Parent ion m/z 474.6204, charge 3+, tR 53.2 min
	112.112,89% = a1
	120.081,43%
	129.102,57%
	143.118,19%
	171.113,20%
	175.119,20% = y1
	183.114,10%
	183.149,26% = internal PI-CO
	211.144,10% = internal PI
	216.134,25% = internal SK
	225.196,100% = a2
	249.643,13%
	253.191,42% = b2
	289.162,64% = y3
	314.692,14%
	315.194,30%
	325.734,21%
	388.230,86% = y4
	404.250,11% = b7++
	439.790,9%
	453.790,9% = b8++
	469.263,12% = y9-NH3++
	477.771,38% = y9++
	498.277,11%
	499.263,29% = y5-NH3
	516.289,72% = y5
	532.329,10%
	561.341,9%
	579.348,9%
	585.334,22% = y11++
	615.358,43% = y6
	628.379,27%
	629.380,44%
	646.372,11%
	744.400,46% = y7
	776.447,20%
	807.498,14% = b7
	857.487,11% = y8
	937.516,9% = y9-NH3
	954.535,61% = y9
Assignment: (+26)-ILSKPIEVQVGGR
Estimated confidence: moderate, 80%
Precursor neutral mass: 1420.839 Da

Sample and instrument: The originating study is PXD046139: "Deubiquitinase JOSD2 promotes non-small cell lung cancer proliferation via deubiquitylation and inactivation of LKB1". The sample analysed here came from Homo sapiens. Sample conditions: material: cell lysate affinity pull-down. The proteins underwent trypsin digestion. Acquisition: HCD on Q Exactive Plus.